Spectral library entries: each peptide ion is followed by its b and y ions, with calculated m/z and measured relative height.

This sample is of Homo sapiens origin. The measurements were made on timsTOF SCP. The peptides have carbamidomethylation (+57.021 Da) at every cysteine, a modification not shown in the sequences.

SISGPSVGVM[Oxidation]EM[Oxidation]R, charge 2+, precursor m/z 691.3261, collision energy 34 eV
322.154 | 0.086 [y2]
345.177 | 0.271 [b4]
451.197 | 1.000 [y3]
529.262 | 0.547 [b6]
598.232 | 0.231 [y4]
628.330 | 0.543 [b7]
697.301 | 0.235 [y5]
754.322 | 0.443 [y6]
931.455 | 0.321 [b10]
940.423 | 0.471 [y8]
1037.475 | 0.086 [y9]
1094.497 | 0.294 [y10]
1181.529 | 0.344 [y11]

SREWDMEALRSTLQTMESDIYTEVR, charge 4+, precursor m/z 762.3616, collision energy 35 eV
274.187 | 0.792 [y2]
504.278 | 0.748 [y4]
556.267 | 0.778 [y9 2+]
667.341 | 0.615 [y5]
681.317 | 0.593 [b11 2+]
731.841 | 0.696 [b12 2+]
780.425 | 0.067 [y6]
788.383 | 0.430 [b13 2+]
852.412 | 1.000 [b14 2+]
895.452 | 0.407 [y7]
902.936 | 0.911 [b15 2+]
968.456 | 0.771 [b16 2+]
982.484 | 0.771 [y8]
1121.555 | 0.067 [y19 2+]
1242.567 | 0.067 [y10]

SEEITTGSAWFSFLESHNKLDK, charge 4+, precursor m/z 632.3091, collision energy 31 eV
217.082 | 0.416 [b2]
346.124 | 0.596 [b3]
375.224 | 0.287 [y3]
421.230 | 0.281 [y7 2+]
459.209 | 0.326 [b4]
485.751 | 0.770 [y8 2+]
503.319 | 0.567 [y4]
542.293 | 0.596 [y9 2+]
560.256 | 0.540 [b5]
615.828 | 0.888 [y10 2+]
617.362 | 0.489 [y5]
659.344 | 1.000 [y11 2+]
718.325 | 0.062 [b7]
732.878 | 0.382 [y12 2+]
754.421 | 0.489 [y6]
805.357 | 0.393 [b8]
825.917 | 0.388 [y13 2+]
841.453 | 0.073 [y7]
861.436 | 0.494 [y14 2+]
876.395 | 0.264 [b9]
904.952 | 0.567 [y15 2+]
933.463 | 0.596 [y16 2+]
970.495 | 0.933 [y8]
983.987 | 0.573 [y17 2+]
1062.474 | 0.596 [b10]
1083.579 | 0.814 [y9]
1230.648 | 0.275 [y10]

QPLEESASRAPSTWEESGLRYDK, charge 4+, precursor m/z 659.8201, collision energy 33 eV
339.203 | 0.710 [b3]
419.725 | 0.906 [y7 2+]
425.203 | 0.833 [y3]
484.246 | 0.616 [y8 2+]
581.304 | 0.862 [y4]
641.807 | 0.717 [y10 2+]
684.320 | 0.732 [b6]
692.331 | 1.000 [y11 2+]
735.847 | 0.761 [y12 2+]
751.410 | 0.638 [y6]
755.357 | 0.341 [b7]
784.373 | 0.833 [y13 2+]
835.394 | 0.478 [b15 2+]
838.442 | 0.442 [y7]
842.389 | 0.246 [b8]
897.942 | 0.515 [y15 2+]
941.458 | 0.341 [y16 2+]
967.484 | 0.478 [y8]
1020.493 | 0.449 [y18 2+]
1096.527 | 0.275 [y9]
1254.604 | 0.312 [y22 2+]

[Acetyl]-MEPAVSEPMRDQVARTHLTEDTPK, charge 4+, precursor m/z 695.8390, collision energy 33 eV
244.166 | 0.783 [y2]
303.101 | 0.301 [b2]
345.213 | 0.406 [y3]
400.154 | 0.490 [b3]
460.240 | 0.623 [y4]
471.191 | 0.644 [b4]
570.259 | 0.804 [b5]
690.330 | 0.448 [y6]
748.397 | 1.000 [y13 2+]
792.363 | 0.461 [b14 2+]
803.415 | 0.581 [y7]
870.414 | 0.727 [b15 2+]
949.481 | 0.469 [y16 2+]
1041.521 | 0.378 [y9]

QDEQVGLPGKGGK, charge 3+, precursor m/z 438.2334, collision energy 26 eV
244.093 | 0.030 [b2]
261.156 | 0.468 [y3]
272.166 | 0.512 [y6 2+]
328.708 | 0.512 [y7 2+]
357.219 | 0.458 [y8 2+]
373.135 | 0.407 [b3]
389.251 | 0.165 [y4]
406.753 | 0.246 [y9 2+]
446.272 | 0.337 [y5]
470.782 | 0.239 [y10 2+]
501.194 | 0.448 [b4]
543.325 | 1.000 [y6]
656.409 | 0.232 [y7]
657.284 | 0.300 [b6]
713.430 | 0.374 [y8]
770.368 | 0.125 [b7]
812.499 | 0.242 [y9]

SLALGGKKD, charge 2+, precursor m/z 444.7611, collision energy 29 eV
262.140 | 0.575 [y2]
272.160 | 0.480 [b3]
390.235 | 0.129 [y3]
447.256 | 0.877 [y4]
504.278 | 0.827 [y5]
617.362 | 0.615 [y6]
688.399 | 1.000 [y7]
801.483 | 0.285 [y8]

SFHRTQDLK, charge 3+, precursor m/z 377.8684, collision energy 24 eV
235.108 | 0.893 [b2]
252.145 | 0.741 [y4 2+]
260.197 | 0.777 [y2]
372.167 | 0.661 [b3]
380.719 | 0.777 [y6 2+]
436.704 | 0.964 [b7 2+]
449.249 | 1.000 [y7 2+]
493.246 | 0.732 [b8 2+]
522.783 | 0.750 [y8 2+]
528.268 | 0.714 [b4]
604.330 | 0.919 [y5]
629.315 | 0.536 [b5]
760.431 | 0.214 [y6]
872.401 | 0.536 [b7]

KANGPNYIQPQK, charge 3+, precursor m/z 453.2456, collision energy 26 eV
314.182 | 0.587 [b3]
371.204 | 0.752 [b4]
372.224 | 0.110 [y3]
373.185 | 0.707 [b7 2+]
500.283 | 1.000 [y4]
582.299 | 0.981 [b6]
613.367 | 0.890 [y5]
745.363 | 0.587 [b7]

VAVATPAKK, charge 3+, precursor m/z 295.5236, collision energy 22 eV
275.208 | 0.565 [y2]
341.218 | 0.256 [b4]
346.245 | 0.358 [y3]
357.729 | 0.516 [y7 2+]
442.266 | 0.394 [b5]
443.298 | 1.000 [y4]
544.345 | 0.264 [y5]
615.382 | 0.614 [y6]
714.451 | 0.297 [y7]